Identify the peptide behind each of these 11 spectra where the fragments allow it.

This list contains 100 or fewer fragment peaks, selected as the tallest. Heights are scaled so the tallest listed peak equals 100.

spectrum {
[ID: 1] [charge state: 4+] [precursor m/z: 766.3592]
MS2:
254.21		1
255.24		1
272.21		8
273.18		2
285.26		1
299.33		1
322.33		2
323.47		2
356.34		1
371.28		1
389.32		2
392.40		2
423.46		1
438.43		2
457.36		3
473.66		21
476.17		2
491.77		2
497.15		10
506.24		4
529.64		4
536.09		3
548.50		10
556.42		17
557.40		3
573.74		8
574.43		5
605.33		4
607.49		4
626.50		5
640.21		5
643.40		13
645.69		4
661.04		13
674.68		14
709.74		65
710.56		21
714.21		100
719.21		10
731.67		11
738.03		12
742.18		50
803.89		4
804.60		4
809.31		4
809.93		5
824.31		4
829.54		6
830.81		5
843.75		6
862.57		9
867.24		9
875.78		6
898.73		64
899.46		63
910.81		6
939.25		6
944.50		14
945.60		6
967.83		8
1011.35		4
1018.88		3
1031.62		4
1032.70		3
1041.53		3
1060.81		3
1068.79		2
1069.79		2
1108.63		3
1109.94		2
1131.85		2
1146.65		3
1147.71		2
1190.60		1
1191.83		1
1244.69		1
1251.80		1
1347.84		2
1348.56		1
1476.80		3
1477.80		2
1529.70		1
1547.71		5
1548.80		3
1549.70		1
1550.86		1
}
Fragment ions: 272.21 [y2]; 285.26 [b2]; 457.36 [b4]; 556.42 [b5]; 643.40 [b6]; 322.33 [b6^2]; 829.54 [b7]; 944.50 [b8]; 1031.62 [b9]; 1476.80 [b14]; 1547.71 [b15]; 548.50 [y10-H3PO4^2]; 661.04 [y12-H3PO4^2]; 497.15 [y14-H3PO4^3]; 867.24 [y16-H3PO4^2]; 939.25 [y18-H3PO4^2]; 967.83 [y19-H3PO4^2]; 1068.79 [y21-H3PO4^2]; 1108.63 [y21-H2O^2]; 862.57 [b17-H2O^2]; 898.73 [b26-H3PO4^3]; 674.68 [b13^2 or y20-H3PO4^3]; 709.74 [y13-H3PO4^2 or y12^2]; 742.18 [parent-H3PO4^4]; 557.40 [b5 isotope]; 945.60 [b8 isotope]; 1032.70 [b9 isotope]; 1477.80 [b14 isotope]; 1548.80 [b15 isotope]
Match: RQATVSWDSGGSDEAPPKPSRPGYPS[+79.9663]PR
ID confidence: highly likely
Order taken from the database: R1-Q2, A3-T4, G10-E14, P16-S26, P27-R28

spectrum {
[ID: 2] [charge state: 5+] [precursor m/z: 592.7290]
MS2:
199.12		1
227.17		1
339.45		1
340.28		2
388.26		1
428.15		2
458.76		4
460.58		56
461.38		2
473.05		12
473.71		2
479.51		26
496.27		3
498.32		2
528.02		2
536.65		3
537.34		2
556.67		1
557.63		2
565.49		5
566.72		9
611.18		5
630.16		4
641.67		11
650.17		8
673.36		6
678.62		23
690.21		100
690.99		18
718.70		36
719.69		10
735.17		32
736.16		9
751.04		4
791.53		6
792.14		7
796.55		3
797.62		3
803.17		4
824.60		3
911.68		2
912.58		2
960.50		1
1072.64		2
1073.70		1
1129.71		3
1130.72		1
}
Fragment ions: 641.67 [y11^2]; 690.21 [y12^2]; 611.18 [y16^3]; 1129.71 [b11]; 565.49 [b11^2]; 678.62 [b13^2]; 735.17 [b14^2]; 791.53 [b15^2]; 537.34 [y4-NH3]; 1130.72 [b11 isotope]
Match: GPALAEH[+57.0215]PGELPELLPPIHPGLLHLER
ID confidence: less likely
Alternatives: GPALAEHPGE[+57.0215]LPELLPPIHPGLLHLER (less likely); GPALAE[+57.0215]HPGELPELLPPIHPGLLHLER (less likely); GPALAEHPGELPE[+57.0215]LLPPIHPGLLHLER (less likely)
Same sequence; the site is what is uncertain.

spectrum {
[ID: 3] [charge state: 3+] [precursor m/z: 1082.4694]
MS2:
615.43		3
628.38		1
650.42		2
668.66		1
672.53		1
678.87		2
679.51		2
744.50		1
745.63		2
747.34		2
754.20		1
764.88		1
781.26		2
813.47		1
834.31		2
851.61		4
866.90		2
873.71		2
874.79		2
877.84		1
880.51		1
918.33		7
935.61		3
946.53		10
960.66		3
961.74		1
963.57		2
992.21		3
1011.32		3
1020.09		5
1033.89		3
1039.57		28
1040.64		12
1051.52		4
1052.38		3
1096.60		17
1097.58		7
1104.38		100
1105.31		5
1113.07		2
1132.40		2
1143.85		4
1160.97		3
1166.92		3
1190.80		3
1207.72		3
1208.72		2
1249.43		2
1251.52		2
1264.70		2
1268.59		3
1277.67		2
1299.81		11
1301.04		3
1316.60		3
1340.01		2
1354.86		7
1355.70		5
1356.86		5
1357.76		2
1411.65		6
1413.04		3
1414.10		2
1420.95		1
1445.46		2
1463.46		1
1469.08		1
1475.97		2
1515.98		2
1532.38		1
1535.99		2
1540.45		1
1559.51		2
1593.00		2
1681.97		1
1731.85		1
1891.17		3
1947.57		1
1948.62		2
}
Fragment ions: 615.43 [y5]; 960.66 [y8]; 918.33 [y15^2]; 946.53 [y16^2]; 1020.09 [y17^2]; 1104.38 [y19^2]; 1160.97 [y20^2]; 1299.81 [y22^2]; 1413.04 [y24^2]; 1039.57 [b8]; 1207.72 [b10]; 1354.86 [b11]; 1411.65 [b12]; 1143.85 [b19^2]; 961.74 [y8 isotope]; 1040.64 [b8 isotope]; 1208.72 [b10 isotope]; 1355.70 [b11 isotope]
Match: YEEPEYDIPAFGFDSEPE[+57.0215]LSEEPVEDR
ID confidence: less likely
Alternatives: YEEPEYDIPAFGFD[+57.0215]SEPELSEEPVEDR (less likely); YEEPEYDIPAFGFDSE[+57.0215]PELSEEPVEDR (less likely)
Same sequence; the site is what is uncertain.

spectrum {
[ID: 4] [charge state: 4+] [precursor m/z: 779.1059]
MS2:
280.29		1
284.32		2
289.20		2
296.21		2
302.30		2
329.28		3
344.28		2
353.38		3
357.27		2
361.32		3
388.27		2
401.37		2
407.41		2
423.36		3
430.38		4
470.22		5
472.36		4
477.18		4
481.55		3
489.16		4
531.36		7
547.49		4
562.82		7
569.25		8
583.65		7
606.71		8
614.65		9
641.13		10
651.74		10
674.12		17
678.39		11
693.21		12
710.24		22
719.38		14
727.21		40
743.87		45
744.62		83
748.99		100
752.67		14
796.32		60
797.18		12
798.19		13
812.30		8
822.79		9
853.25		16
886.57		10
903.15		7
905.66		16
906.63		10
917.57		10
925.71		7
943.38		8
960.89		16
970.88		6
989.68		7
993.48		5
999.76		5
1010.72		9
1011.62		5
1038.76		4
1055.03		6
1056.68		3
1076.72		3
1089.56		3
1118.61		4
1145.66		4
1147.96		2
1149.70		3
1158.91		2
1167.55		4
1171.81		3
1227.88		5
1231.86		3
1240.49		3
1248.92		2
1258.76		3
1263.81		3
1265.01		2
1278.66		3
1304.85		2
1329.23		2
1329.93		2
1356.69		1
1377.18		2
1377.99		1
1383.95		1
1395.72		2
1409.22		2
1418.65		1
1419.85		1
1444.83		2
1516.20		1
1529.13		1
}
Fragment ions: -
Match: not identified

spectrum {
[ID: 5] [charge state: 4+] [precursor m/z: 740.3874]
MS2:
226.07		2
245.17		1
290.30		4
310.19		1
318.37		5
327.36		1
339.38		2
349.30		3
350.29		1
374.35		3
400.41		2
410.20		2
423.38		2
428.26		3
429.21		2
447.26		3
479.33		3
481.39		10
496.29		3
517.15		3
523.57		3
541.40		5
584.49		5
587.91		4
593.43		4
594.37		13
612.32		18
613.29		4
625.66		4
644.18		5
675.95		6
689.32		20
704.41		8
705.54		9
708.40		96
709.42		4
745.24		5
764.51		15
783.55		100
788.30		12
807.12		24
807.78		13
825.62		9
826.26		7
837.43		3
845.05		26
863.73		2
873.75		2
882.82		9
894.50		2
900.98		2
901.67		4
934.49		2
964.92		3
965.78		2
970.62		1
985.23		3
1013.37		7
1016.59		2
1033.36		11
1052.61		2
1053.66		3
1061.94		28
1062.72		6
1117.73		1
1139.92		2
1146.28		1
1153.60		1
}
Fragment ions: -
Match: not identified

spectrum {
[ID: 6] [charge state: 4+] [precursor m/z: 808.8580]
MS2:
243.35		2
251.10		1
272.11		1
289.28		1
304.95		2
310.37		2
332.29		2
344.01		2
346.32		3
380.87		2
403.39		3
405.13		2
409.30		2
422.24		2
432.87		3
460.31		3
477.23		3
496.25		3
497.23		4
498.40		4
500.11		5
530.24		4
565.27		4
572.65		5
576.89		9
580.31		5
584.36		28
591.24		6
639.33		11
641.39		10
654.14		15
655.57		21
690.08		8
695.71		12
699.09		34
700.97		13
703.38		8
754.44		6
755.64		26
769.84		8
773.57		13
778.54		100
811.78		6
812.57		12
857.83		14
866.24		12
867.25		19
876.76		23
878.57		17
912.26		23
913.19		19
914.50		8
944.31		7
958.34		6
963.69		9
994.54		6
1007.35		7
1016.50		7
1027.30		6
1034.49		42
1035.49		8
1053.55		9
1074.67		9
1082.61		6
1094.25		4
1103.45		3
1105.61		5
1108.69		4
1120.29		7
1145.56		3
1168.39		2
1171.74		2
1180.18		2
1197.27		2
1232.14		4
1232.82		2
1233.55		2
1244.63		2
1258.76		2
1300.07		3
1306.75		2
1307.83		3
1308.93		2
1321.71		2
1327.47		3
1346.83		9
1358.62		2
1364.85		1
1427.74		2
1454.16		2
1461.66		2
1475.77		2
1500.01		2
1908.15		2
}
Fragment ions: 460.31 [y4]; 591.24 [y5]; 1103.45 [y18^2]; 409.30 [b4]; 496.25 [b5]; 912.26 [b9]; 1027.30 [b10]; 866.24 [b16^2]; 1053.55 [y9-H2O]; 1358.62 [b13-H2O]; 857.83 [b16-H2O^2 or b16-NH3^2]
Match: THAVSVSETDDYAEIID[+57.0215]EEDTYTMPSTR
ID confidence: less likely
Alternatives: THAVSVSETDDYAEIIDE[+57.0215]EDTYTMPSTR (less likely); THAVSVSETDDYAEIIDEE[+57.0215]DTYTMPSTR (less likely)
Same sequence; the site is what is uncertain.

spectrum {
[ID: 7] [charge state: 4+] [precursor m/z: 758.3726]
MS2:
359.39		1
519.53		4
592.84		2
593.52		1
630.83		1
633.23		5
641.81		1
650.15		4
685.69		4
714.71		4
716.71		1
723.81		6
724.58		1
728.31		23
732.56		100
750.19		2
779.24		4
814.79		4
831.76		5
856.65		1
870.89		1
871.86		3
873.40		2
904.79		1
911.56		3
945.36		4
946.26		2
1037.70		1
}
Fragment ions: 779.24 [b13^2]; 871.86 [b15^2]
Match: GHNC[+57.0215]PKPVLNFYEANFPANVM[+57.0215]DVIAR
ID confidence: less likely
Alternatives: GHNC[+57.0215]PKPVLNFYEANFPANVMD[+57.0215]VIAR (less likely)
Same sequence; the site is what is uncertain.

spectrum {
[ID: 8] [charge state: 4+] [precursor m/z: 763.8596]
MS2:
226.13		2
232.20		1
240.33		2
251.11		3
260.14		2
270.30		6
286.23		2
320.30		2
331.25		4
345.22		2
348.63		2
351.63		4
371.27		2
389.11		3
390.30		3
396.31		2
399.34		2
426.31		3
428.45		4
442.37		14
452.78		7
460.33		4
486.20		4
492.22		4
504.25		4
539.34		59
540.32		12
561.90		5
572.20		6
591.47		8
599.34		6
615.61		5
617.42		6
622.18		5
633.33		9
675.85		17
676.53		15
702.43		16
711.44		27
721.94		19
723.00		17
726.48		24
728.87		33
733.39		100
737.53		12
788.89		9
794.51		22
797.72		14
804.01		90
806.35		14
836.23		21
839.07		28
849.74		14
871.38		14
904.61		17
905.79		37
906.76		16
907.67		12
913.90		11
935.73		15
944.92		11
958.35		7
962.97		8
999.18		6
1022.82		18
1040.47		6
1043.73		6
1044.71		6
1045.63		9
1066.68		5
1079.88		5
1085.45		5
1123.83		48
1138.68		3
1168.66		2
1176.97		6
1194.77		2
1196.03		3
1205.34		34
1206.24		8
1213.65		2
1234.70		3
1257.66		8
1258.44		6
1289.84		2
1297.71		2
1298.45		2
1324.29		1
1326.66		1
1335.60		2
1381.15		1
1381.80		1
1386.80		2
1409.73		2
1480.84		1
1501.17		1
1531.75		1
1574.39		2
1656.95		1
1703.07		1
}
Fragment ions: 442.37 [y4]; 539.34 [y5]; 270.30 [y5^2]; 702.43 [y6]; 351.63 [y6^2]; 904.61 [y8]; 452.78 [y8^2]; 1138.68 [y10]; 331.25 [b4]; 1257.66 [b23^2]; 711.44 [b8-H2O]; 540.32 [y5 isotope]
Match: SGDAAIVDM[+57.0215]VPGKPMC[+57.0215]VESFSDYPPLGR
ID confidence: less likely
Alternatives: SGDAAIVDMVPGKPM[+57.0215]C[+57.0215]VESFSDYPPLGR (less likely); SGDAAIVDMVPGKPMC[+57.0215]VE[+57.0215]SFSDYPPLGR (less likely)
Same sequence; the site is what is uncertain.

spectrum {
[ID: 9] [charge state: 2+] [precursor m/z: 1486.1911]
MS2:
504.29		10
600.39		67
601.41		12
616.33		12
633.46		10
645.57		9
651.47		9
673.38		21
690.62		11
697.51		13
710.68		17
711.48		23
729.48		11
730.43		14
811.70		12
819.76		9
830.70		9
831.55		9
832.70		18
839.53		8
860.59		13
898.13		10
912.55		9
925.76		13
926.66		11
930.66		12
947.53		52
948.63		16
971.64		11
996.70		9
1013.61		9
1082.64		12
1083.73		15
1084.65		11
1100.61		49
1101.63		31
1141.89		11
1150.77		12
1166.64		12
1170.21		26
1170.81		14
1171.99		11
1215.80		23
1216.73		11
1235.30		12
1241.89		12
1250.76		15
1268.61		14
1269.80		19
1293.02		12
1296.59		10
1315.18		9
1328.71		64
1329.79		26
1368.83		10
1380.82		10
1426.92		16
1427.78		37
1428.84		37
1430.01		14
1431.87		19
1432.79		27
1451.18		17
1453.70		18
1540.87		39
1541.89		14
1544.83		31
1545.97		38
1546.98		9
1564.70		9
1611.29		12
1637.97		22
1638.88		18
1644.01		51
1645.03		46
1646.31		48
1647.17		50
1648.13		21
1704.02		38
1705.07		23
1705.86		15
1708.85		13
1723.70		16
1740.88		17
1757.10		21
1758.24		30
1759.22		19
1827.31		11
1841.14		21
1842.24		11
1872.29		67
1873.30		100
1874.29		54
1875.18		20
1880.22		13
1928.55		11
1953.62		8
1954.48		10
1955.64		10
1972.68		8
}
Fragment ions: 600.39 [y6]; 971.64 [y9]; 1100.61 [y10]; 1328.71 [y12]; 1427.78 [y13]; 1540.87 [y14]; 1704.02 [y15]; 1141.89 [y20^2]; 1170.21 [y21^2]; 504.29 [b4]; 633.46 [b5]; 947.53 [b8]; 1268.61 [b11]; 1431.87 [b12]; 1544.83 [b13]; 1644.01 [b14]; 1757.10 [b15]; 711.48 [y7-NH3]; 839.53 [y8-H2O]; 1250.76 [b11-H2O]; 601.41 [y6 isotope]; 948.63 [b8 isotope]; 1101.63 [y10 isotope]; 1329.79 [y12 isotope]; 1428.84 [y13 isotope]; 1541.89 [y14 isotope]; 1645.03 [b14 isotope]; 1705.07 [y15 isotope]
Match: FGE[+57.0215]LEGWAPSHYLVLDENEQPDPSGK
ID confidence: less likely
Alternatives: [+57.0215]-FGELEGWAPSHYLVLDENEQPDPSGK (less likely); FGELE[+57.0215]GWAPSHYLVLDENEQPDPSGK (less likely)
Same sequence; the site is what is uncertain.

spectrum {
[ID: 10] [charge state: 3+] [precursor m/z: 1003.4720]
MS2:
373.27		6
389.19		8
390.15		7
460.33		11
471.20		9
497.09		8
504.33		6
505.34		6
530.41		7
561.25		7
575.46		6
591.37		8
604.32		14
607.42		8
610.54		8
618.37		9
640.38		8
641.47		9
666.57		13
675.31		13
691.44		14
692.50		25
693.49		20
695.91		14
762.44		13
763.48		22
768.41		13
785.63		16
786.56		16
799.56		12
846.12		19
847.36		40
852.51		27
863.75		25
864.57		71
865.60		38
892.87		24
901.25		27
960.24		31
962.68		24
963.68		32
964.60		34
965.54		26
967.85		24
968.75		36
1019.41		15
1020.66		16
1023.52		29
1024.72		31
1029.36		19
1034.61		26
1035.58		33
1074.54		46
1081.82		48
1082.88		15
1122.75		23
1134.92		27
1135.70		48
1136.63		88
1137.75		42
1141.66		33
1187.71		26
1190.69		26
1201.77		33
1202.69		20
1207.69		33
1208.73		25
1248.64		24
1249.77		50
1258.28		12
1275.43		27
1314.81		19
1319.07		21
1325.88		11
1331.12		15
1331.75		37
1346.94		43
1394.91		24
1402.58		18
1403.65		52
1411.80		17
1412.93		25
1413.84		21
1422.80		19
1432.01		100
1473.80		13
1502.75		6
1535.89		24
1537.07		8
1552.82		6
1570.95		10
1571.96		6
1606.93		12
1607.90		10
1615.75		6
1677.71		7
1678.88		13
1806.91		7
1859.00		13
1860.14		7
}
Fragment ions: 561.25 [y5]; 675.31 [y6]; 847.36 [y7]; 960.24 [y8]; 1074.54 [y9]; 666.57 [y11^2]; 1402.58 [y12]; 1473.80 [y13]; 1029.36 [y19^2]; 1201.77 [y22^2]; 1275.43 [y23^2]; 460.33 [b4]; 607.42 [b5]; 1023.52 [b9]; 1136.63 [b10]; 1207.69 [b11]; 1422.80 [b13]; 1535.89 [b14]; 768.41 [b14^2]; 1606.93 [b15]; 1677.71 [b16]; 1806.91 [b17]; 1081.82 [b20^2]; 1346.94 [b24^2]; 1432.01 [b26^2]; 1190.69 [b11-NH3]; 1331.75 [y11 or y24^2]; 1137.75 [b10 isotope]; 1208.73 [b11 isotope]; 1537.07 [b14 isotope]; 1607.90 [b15 isotope]
Match: SC[+57.0215]VLFNC[+57.0215]AALASQIAAEQNLD[+57.0215]NDEGLK
ID confidence: more likely than not
Alternatives: SC[+57.0215]VLFNC[+57.0215]AALASQIAAEQNLDND[+57.0215]EGLK (less likely); SC[+57.0215]VLFNC[+57.0215]AALASQIAAEQNLDNDE[+57.0215]GLK (less likely)
Same sequence; the site is what is uncertain.

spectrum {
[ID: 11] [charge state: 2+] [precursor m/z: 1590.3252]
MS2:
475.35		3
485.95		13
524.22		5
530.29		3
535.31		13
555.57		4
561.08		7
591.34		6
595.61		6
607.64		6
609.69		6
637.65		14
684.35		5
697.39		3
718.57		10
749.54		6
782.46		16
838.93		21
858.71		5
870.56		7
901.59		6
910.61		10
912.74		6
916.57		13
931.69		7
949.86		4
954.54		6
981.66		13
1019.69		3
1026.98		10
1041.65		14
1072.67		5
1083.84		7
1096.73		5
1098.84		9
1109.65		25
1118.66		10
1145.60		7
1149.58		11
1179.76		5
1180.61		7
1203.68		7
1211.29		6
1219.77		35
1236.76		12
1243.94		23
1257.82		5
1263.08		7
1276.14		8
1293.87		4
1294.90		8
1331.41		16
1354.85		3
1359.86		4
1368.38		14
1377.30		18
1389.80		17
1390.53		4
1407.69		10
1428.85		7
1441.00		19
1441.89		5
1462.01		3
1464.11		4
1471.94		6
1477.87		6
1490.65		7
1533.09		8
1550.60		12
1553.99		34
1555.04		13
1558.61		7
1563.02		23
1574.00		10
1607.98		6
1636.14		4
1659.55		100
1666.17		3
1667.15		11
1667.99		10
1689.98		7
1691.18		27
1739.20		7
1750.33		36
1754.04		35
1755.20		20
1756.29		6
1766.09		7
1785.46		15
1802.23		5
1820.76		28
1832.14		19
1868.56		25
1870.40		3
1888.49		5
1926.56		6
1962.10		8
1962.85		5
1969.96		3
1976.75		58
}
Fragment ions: 782.46 [y6]; 910.61 [y7]; 981.66 [y8]; 1294.90 [y11]; 1219.77 [y22^2]; 1377.30 [y25^2]; 954.54 [b9]; 1368.38 [y25-H2O^2]; 524.22 [b5-H2O]; 1407.69 [b14-H2O]; 1607.98 [b16-H2O]
Match: EPTVDISPDTVGTLSLIM[+15.9949]LAQ[+0.9840]AQEVFFLK
ID confidence: about even
Alternatives: EPTVDISPDTVGTLSLIM[+15.9949]LAQAQEVFFLK at M+1 (less likely)
The 1 Da shift has two readings: isotope or deamidation.

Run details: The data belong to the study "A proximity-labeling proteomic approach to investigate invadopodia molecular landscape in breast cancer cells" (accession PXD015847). Sample species: Homo sapiens. BioID proximity biotinylation was used to map the in-cell neighbours of the invadopodia protein Tks5 in MDA-MB-231 breast cancer cells seeded on gelatin. Biotinylated proteins captured from cells expressing full-length Tks5-BirA*, PX-domain-deleted Tks5-BirA* (short form, not localized to invadopodia) or BirA* alone were compared by label-free quantification, with biological duplicates each injected three times. The digestion used trypsin. What were the spectra measured on? LTQ Orbitrap Velos. Fragments were measured at unit resolution, so match them within 0.5 m/z.